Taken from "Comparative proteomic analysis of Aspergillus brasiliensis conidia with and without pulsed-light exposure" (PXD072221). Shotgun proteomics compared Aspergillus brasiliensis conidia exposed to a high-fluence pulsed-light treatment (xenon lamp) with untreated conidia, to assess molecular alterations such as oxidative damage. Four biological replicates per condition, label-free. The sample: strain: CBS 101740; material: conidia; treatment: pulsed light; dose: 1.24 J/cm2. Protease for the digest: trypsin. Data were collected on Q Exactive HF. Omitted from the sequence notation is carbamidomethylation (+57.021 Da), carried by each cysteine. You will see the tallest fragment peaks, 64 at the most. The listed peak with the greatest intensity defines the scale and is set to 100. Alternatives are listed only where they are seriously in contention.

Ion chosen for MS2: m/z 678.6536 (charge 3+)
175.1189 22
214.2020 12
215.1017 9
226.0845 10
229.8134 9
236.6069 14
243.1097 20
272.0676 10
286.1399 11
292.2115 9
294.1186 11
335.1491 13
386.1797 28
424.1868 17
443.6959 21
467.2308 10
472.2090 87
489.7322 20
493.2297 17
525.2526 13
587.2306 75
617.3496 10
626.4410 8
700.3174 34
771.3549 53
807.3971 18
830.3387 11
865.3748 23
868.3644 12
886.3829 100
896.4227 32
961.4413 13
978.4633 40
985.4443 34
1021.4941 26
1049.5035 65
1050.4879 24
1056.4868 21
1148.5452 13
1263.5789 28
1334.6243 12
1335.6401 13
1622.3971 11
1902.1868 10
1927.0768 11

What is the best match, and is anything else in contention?
NQTDRYSLAVDAIDHCR (confidence 99%)

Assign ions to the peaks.
175.12: y1
335.15: y2
472.21: y3
236.61: y3++
587.23: y4
294.12: y4++
700.32: y5
771.35: y6
386.18: y6++
886.38: y7
443.70: y7++
985.44: y8
493.23: y8++
1056.49: y9
896.42: y15++
243.11: b2
865.37: b7
978.46: b8
489.73: b8++
1049.50: b9
525.25: b9++
1263.58: b11
1334.62: b12
868.36: y7-H2O
226.08: b2-NH3
424.19: b7-H2O++
961.44: b8-NH3
215.10: int VD
286.14: int AVD

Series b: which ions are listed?
b2, b7, b8, b9, b11 and b12.